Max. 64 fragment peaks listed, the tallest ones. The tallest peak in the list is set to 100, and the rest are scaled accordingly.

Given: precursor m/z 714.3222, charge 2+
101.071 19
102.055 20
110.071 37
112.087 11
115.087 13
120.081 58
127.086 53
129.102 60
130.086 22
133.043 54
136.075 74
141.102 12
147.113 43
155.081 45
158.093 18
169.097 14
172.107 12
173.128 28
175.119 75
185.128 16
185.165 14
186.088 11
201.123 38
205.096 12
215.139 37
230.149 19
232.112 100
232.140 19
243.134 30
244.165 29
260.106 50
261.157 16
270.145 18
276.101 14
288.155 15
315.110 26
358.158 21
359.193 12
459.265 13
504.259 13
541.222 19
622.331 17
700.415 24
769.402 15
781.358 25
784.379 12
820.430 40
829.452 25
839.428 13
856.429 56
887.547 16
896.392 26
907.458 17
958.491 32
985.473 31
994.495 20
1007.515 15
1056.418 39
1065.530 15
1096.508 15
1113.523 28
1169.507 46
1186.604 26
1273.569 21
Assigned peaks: y1 at 175.119, y2 at 232.140, y4 at 459.265, y5 at 622.331, y6 at 769.402, y7 at 856.429, y8 at 985.473, y9 at 1113.523, y10 at 1273.569, b2 at 155.081, b3 at 315.110, y1-NH3 at 158.093, y9-NH3 at 1096.508, a2 at 127.086, imm(Q) at 101.071, imm(E) at 102.055, imm(R-NH3) at 112.087, imm(F) at 120.081, imm(C(cam)) at 133.043, imm(Y) at 136.075
Interpretation: GPC[Carbamidomethyl]QESFYNLGR
Confidence: 99%
Theoretical neutral mass: 1426.6299 Da
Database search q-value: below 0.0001
Protein: General transcription factor 3C polypeptide 3 (GTF3C3, Q9Y5Q9)
Position in protein: 808-819
Organism: Homo sapiens
Order taken from the database: G1-P2, N9-L10
Likely also present: IEDLEEGQQVIR (2+, m/z 714.87): b2 at 243.134, b3 at 358.158, y7 at 829.452, y8 at 958.491, y10 at 1186.604

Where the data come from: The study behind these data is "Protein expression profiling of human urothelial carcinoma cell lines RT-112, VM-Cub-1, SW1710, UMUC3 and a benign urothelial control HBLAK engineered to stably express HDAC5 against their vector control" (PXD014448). The sample was obtained from Homo sapiens. Digestion: trypsin. Setup: Q Exactive, HCD.